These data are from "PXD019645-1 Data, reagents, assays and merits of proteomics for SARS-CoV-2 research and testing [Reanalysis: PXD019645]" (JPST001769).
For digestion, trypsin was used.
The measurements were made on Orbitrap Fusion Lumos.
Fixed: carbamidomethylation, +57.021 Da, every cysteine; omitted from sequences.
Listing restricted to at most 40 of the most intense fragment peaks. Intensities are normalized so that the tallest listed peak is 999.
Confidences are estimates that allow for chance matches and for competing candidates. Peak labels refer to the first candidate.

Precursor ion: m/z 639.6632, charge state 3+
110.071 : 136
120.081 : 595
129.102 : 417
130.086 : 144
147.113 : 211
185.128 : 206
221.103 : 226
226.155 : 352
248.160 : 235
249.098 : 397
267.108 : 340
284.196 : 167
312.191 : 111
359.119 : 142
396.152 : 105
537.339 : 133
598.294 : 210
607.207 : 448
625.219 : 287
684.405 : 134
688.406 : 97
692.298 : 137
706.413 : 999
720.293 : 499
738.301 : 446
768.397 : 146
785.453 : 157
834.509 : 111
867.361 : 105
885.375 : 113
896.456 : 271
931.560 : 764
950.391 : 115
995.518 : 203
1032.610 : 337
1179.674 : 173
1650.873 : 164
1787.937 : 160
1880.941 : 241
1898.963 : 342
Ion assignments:
* 110.071 = Imm-H
* 120.081 = Imm-F
* 129.102 = y(1)-H2O
* 130.086 = y(1)-NH3
* 147.113 = y(1)
* 226.155 = internal-PK
* 248.160 = y(2)
* 249.098 = b(2)-H2O
* 267.108 = b(2)
* 312.191 = internal-PTL
* 359.119 = internal-EDN
* 396.152 = b(3)
* 537.339 = internal-PKPTL
* 607.207 = b(5)-H2O
* 625.219 = b(5)
* 684.405 = internal-PKPTLF
* 688.406 = y(6)-H2O
* 706.413 = y(6)
* 720.293 = b(6)-H2O
* 738.301 = b(6)
* 834.509 = y(7)
* 867.361 = b(7)-H2O
* 885.375 = b(7)
* 931.560 = y(8)
* 1032.610 = y(9)
* 1179.674 = y(10)
* 1650.873 = y(14)
* 1787.937 = y(15)
Best candidate: EHEDNIFTPKPTLFTK (0.99)
Elemental formula: C88H133N21O27; Theoretical neutral mass: 1915.9680 Da; Bonds covered: 11 of 15; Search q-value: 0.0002; Observed mass: 1915.968 Da